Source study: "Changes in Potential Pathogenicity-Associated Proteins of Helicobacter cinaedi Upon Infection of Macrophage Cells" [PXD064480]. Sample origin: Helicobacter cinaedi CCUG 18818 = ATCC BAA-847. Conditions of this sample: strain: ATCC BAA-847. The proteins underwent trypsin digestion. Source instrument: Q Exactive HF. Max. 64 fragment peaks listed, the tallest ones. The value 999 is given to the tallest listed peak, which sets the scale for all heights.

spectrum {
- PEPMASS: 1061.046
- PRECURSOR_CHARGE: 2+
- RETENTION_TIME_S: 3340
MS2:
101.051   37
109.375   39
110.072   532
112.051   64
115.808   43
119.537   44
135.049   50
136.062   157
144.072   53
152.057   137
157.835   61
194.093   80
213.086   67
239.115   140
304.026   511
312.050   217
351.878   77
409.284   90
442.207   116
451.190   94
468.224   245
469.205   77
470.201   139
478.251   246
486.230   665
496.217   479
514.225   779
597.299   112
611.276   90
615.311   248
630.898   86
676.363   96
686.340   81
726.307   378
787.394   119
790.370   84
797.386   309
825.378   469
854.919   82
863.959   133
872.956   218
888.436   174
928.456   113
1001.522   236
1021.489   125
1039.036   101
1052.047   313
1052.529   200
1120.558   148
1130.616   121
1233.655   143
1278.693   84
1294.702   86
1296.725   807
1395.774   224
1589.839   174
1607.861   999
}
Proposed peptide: TSSTHPDVPVVITTAHTETK (very high)
Modified residues: none | Share of listed intensity explained: 73% | Cleavages seen: 12 of 19 | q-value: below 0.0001
Annotation:
ion	m/z
imm. H	110.072
int. PD	213.086
int. TH	239.115
int. THPD	451.190
int. HTET	469.205
y4	478.251
a5	486.230
b5-18	496.217
b5	514.225
y5-18	597.299
b6	611.276
y5	615.311
y6	686.340
b7	726.307
y7	787.394
b8	825.378
y16-18(2+)	863.959
b17(2+)	872.956
y8	888.436
b18-18(2+)	928.456
y9	1001.522
b10	1021.489
parent-18(2+)	1052.047
parent-17(2+)	1052.529
b11	1120.558
b12	1233.655
y12-18	1278.693
y12	1296.725
y13	1395.774
y15-18	1589.839
y15	1607.861